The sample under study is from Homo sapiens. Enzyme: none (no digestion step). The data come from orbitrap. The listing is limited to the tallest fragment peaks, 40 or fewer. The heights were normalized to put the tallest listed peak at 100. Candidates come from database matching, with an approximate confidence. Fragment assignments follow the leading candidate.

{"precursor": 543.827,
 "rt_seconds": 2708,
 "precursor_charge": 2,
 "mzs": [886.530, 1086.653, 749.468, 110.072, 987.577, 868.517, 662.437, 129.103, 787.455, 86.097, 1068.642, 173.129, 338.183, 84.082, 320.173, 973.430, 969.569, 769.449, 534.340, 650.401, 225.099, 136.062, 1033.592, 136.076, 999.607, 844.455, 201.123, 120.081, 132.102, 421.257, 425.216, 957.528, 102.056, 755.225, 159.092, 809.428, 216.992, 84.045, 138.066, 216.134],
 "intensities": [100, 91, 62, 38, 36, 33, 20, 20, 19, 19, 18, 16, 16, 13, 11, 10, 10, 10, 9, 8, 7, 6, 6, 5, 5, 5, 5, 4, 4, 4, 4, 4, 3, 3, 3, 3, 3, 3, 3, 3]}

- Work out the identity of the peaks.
  84.082 Imm-K-NH3, 86.097 Imm-L/I, 110.072 Imm-H, 120.081 Imm-F, 173.129 a2, 201.123 b2, 216.134 int(SK), 225.099 int(HS), 320.173 b3-H2O, 338.183 b3, 421.257 y3, 425.216 b4, 534.340 y4, 662.437 y5, 749.468 y6, 868.517 y7-H2O, 886.530 y7, 969.569 b8, 999.607 y8

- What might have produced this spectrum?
  SLHSKLFRV
Assignment confidence: 90%
Other possibilities: SLHSKFIRV, 5%
More than one peptide fits the precursor and some of the fragments.

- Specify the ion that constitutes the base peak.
  m/z 886.530 represents y7, namely the last 7 residues (HSKLFRV), charge 1+.

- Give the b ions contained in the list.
  b2, b3, b4 and b8.

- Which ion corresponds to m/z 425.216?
  m/z 425.216, ion b4, the first 4 residues (SLHS), charge 1+.